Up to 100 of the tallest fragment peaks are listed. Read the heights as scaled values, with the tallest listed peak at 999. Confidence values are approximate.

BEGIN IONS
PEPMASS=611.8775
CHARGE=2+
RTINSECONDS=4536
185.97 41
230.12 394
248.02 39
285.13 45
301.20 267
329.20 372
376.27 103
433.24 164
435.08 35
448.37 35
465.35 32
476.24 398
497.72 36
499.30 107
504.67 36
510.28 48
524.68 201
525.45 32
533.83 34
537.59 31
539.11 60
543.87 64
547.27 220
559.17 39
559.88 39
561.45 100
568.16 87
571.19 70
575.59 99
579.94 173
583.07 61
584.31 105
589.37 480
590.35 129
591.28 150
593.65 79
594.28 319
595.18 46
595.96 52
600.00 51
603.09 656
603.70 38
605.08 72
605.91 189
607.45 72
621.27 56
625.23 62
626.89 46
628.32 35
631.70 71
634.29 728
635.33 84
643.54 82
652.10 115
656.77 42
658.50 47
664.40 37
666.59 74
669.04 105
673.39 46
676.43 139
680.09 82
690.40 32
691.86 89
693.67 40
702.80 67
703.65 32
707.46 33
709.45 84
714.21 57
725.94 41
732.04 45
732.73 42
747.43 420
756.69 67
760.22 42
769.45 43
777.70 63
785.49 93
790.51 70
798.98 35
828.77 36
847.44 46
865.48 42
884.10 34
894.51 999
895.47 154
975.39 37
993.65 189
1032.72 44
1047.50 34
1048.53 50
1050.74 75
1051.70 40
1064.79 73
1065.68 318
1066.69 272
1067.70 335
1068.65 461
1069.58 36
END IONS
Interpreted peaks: y1 +K[TMT6plex] 376.27, y2 +G 433.24, y3 +N 547.27, y4 +S 634.29, y5 +I 747.43, y6 +F 894.51, b1 +[TMT6plex]-V 329.20, b2 +F 476.24, b3 +I 589.37, b4 +S 676.43, b5 +N 790.51, b6 +G 847.44, a1 301.20, a2 448.37, a3 561.45, parent-H2O 2+ 603.09, b3 isotope 590.35, y4 isotope 635.33, y6 isotope 895.47
Proposed peptide: [TMT6plex]-VFISNGK[TMT6plex]
Estimated probability: 65%
Next best: [TMT6plex]-VFLSNGK[TMT6plex] - 35%
Precursor neutral mass: 1221.740 Da

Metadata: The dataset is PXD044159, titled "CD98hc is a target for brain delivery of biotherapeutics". Derived from Homo sapiens. Protease for the digest: trypsin. Measured on Orbitrap Fusion (CID). The fragment scans are low resolution (about ±0.5 m/z).